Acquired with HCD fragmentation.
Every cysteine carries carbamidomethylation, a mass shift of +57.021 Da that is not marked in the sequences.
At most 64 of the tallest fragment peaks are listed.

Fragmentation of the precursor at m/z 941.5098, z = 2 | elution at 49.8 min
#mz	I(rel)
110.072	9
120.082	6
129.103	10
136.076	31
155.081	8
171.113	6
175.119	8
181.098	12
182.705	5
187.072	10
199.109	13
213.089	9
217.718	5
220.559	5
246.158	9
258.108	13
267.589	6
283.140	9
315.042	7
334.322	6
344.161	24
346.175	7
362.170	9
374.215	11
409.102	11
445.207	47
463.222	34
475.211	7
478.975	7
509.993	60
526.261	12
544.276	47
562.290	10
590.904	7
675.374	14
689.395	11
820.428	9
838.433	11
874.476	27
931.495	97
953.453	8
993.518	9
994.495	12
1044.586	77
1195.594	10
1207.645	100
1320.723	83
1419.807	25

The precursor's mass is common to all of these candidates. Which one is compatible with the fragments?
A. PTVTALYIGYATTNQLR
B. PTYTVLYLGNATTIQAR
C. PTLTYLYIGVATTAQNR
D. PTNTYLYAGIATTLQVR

Which one? B, PTYTVLYLGNATTIQAR. Matched b and y ions stand at 2 for A, 16 for B, 3 for C and 2 for D.

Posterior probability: 0.99
Fragment assignments:
ion	m/z
imm(Y)	136.076
a2	171.113
y1	175.119
b2-H2O	181.098
b2	199.109
y2	246.158
b3-H2O	344.161
b3	362.170
y3	374.215
b4-H2O	445.207
b4	463.222
b5-H2O	544.276
b5	562.290
b6	675.374
y6	689.395
b7-H2O	820.428
b7	838.433
y8	874.476
y9	931.495
y10	1044.586
y11	1207.645
y12	1320.723
y13	1419.807